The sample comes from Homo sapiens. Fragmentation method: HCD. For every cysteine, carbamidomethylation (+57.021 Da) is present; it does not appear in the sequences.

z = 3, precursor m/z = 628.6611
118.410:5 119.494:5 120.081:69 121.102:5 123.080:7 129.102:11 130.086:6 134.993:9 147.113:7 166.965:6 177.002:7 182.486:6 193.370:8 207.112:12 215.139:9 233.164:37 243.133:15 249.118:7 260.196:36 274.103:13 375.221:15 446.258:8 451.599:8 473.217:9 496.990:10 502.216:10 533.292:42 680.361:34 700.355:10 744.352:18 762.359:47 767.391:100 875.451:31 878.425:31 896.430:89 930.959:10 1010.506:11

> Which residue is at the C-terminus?
Lysine, i.e. K.

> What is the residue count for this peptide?
17 residues.

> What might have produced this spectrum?
1) FLDGSLELLESFSADIK: 99%

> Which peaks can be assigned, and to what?
147.113: y1, 260.196: y2, 375.221: y3, 446.258: y4, 533.292: y5, 680.361: y6, 767.391: y7, 896.430: y8, 762.359: b7, 875.451: b8, 129.102: y1-H2O, 130.086: y1-NH3, 878.425: y8-H2O, 744.352: b7-H2O, 233.164: a2, 215.139: int. LE-CO, 243.133: int. LE, 274.103: int. SAD, 120.081: imm. F

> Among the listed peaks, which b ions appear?
b7 and b8.

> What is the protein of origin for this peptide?
Corticosteroid-binding globulin (SERPINA6, P08185), residues 132 to 148.